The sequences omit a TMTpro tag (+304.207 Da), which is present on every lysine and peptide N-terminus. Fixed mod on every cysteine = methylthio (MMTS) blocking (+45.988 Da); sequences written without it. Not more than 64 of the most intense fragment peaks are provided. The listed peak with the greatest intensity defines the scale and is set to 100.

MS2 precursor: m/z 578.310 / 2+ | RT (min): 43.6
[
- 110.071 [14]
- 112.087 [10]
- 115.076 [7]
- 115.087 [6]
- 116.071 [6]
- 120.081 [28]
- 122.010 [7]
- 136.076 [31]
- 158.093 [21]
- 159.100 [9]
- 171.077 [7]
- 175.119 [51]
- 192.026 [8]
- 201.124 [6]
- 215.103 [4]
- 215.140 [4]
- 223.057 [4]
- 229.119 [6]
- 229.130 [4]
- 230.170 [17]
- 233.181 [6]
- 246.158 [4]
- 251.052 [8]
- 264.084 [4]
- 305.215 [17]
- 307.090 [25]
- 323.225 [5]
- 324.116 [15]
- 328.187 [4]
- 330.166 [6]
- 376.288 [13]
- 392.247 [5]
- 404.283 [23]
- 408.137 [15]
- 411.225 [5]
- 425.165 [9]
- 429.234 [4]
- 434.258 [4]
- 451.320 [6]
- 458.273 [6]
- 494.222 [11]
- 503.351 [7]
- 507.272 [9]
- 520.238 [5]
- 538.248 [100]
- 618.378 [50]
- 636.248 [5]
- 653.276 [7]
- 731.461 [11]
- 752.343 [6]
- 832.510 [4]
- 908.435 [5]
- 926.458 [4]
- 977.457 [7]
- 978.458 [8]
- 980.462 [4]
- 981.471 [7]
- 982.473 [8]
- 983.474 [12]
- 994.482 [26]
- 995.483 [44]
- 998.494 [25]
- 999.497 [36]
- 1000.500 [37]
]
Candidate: VVDLTCR [0.99]
Molecular formula: C42[13C]7H87N11[15N]2O14S2
Monoisotopic mass: 1154.6112 Da
Intensity explained: 50%
Bonds covered: 6 of 6
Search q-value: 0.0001
Cleavage: one end was not made by the enzyme
Stretches of unproven order: none
Fragment matches:
175.119: y1
324.116: y2
425.165: y3
538.248: y4
653.276: y5
752.343: y6
404.283: b1
503.351: b2
618.378: b3
731.461: b4
832.510: b5
158.093: y1-NH3
307.090: y2-NH3
408.137: y3-NH3
520.238: y4-H2O
636.248: y5-NH3
376.288: a1
201.124: int(DL-CO)
215.103: int(VD)
215.140: int(LT)
223.057: int(TC-CO)
229.119: int(DL)
251.052: int(TC)
328.187: int(VDL)
330.166: int(DLT)
429.234: int(VDLT)
112.087: Imm-R-NH3
305.215: cleaved tag

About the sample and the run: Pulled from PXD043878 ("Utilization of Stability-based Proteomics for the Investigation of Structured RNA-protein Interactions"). Material from Homo sapiens was analysed. The peptides result from digestion with trypsin. Peptides were fragmented with HCD and the spectra were recorded on Orbitrap Exploris 480.